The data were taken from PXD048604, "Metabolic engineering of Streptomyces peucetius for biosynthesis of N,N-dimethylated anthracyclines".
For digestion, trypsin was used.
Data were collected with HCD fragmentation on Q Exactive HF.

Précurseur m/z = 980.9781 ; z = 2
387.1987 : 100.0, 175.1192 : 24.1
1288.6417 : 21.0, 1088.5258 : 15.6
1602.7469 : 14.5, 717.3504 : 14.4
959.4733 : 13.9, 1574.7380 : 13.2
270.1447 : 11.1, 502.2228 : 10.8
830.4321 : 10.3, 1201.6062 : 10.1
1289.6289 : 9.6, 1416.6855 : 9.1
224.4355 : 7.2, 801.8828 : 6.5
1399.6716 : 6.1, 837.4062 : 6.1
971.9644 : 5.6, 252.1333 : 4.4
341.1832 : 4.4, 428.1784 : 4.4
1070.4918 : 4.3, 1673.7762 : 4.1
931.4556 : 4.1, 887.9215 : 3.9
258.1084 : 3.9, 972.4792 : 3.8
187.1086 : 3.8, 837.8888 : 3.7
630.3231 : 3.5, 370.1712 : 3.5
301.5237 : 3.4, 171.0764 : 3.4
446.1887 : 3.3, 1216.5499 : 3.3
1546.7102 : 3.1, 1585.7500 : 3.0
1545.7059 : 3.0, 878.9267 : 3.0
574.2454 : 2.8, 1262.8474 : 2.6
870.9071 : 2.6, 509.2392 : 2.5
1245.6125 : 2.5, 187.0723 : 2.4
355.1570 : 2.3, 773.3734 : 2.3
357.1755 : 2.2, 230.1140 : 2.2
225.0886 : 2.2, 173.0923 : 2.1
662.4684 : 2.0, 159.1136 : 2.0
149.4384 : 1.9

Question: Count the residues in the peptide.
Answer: Residue count: 18.

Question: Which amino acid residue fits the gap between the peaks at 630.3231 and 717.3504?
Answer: The two peaks differ by 87.0273; this matches serine (S), residue mass 87.0320.

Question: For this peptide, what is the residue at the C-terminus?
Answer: R (arginine).

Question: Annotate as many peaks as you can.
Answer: 159.1136 (a2), 173.0923 (internal-TA), 175.1192 (y1), 187.0723 (internal-GE), 187.1086 (b2), 230.1140 (internal-TAG), 258.1084 (internal-EQ), 270.1447 (b3-H2O), 341.1832 (b4-H2O), 370.1712 (y3-NH3), 387.1987 (y3), 502.2228 (y4), 630.3231 (y5), 717.3504 (y6), 773.3734 (y13++), 801.8828 (y14++), 830.4321 (y7), 837.4062 (y15++), 878.9267 (y16-H2O++), 887.9215 (y16++), 931.4556 (y17++), 959.4733 (y8), 971.9644 (p-H2O++), 972.4792 (p-NH3++), 1070.4918 (y9-H2O), 1088.5258 (y9), 1201.6062 (y10), 1288.6417 (y11), 1399.6716 (y12-NH3), 1416.6855 (y12), 1574.7380 (b15), 1585.7500 (y14-NH3), 1602.7469 (y14), 1673.7762 (y15)

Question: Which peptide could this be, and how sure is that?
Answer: VSTAGEQSLEELSKDPDR, probability 99%

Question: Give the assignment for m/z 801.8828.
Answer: m/z: 801.8828 | Ion: y14++ | Description: the last 14 residues (GEQSLEELSKDPDR), charge 2+

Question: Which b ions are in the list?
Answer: b2 and b15.

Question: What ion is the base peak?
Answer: m/z 387.1987 = y3; the last 3 residues (PDR), charge 1+.

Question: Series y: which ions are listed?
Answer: y1, y3, y4, y5, y6, y7, y8, y9, y10, y11, y12, y13, y14, y15, y16 and y17.